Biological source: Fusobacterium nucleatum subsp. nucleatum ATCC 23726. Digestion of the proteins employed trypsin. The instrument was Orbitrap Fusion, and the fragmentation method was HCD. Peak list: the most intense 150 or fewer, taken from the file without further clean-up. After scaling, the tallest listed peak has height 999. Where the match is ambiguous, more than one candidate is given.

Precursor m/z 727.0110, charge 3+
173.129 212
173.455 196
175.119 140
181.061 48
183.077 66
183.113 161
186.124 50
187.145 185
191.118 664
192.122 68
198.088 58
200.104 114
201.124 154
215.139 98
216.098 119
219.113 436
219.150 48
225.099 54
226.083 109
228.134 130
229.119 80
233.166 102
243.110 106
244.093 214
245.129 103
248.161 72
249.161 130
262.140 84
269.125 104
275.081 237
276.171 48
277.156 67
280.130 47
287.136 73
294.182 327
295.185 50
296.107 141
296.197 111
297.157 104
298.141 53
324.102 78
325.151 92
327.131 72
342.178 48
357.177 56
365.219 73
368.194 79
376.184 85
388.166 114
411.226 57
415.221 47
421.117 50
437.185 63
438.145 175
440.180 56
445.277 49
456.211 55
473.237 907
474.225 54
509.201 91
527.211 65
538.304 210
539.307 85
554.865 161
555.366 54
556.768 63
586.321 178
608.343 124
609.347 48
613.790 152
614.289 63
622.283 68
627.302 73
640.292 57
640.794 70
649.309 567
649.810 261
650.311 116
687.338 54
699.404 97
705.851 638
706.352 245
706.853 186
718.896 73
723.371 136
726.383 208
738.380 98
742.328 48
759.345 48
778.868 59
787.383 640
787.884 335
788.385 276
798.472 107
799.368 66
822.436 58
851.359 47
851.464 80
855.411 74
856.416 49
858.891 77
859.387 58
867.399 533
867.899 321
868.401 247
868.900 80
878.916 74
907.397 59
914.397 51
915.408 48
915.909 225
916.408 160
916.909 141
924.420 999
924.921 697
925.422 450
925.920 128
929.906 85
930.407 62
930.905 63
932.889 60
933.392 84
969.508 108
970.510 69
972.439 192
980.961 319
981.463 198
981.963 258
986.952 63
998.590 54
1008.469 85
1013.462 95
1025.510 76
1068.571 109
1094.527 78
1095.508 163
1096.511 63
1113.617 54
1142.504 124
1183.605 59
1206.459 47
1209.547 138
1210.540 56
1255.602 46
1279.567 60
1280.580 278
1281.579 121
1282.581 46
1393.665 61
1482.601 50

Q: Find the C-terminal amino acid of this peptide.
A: R, arginine.

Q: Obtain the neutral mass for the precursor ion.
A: First m/z − 1.00728, then × 3: 2178.011 Da.

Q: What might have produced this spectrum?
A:
* AFINC[Carbamidomethyl]YIANSGYTNVC[Carbamidomethyl]RR (prob. 99%)

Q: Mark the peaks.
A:
175.12 → y1+
191.12 → a2+
192.12 → a2+ 13C
198.09 → int(TN-H2O)
216.10 → int(TN)
219.11 → b2+
228.13 → int(IN)
249.16 → int(YI-CO)
275.08 → int(NC[Carbamidomethyl])
277.16 → int(YI)
296.11 → int(C[Carbamidomethyl]Y-CO)
324.10 → int(C[Carbamidomethyl]Y)
388.17 → int(INC[Carbamidomethyl])
437.19 → int(C[Carbamidomethyl]YI)
438.15 → int(NC[Carbamidomethyl]Y)
474.23 → y3-NH3+
556.77 → y9++
613.79 → y10++
614.29 → y10++ 13C
640.79 → y11-NH3++
649.31 → y11++
649.81 → y11++ 13C
650.31 → y11++ 13C2
687.34 → y5-NH3+
705.85 → y12++
706.35 → y12++ 13C
706.85 → y12++ 13C2
778.87 → y13-NH3++
787.38 → y13++
787.88 → y13++ 13C
788.39 → y13++ 13C2
858.89 → y14-NH3++
859.39 → y14-NH3++ 13C
867.40 → y14++
867.90 → y14++ 13C
868.40 → y14++ 13C2
868.90 → y14++ 13C3
915.91 → y15-NH3++
916.41 → y15-NH3++ 13C
916.91 → y15-NH3++ 13C2
924.42 → y15++
924.92 → y15++ 13C
925.42 → y15++ 13C2
925.92 → y15++ 13C3
980.96 → y16++
981.46 → y16++ 13C
981.96 → y16++ 13C2
1008.47 → y8-NH3+
1094.53 → y9-H2O+
1095.51 → y9-NH3+
1096.51 → y9-NH3+ 13C
1209.55 → y10-NH3+
1210.54 → y10-NH3+ 13C
1280.58 → y11-NH3+
1281.58 → y11-NH3+ 13C
1282.58 → y11-NH3+ 13C2
1393.67 → y12-NH3+
Probably mixed in: QNVDSLVIIPNDK [z=2] - b2+ 243.11, y2+ 262.14, b3+ 342.18, y3+ 376.18, y4+ 473.24, y5+ 586.32, y6+ 699.40, y7+ 798.47, y9+ 998.59, y10+ 1113.62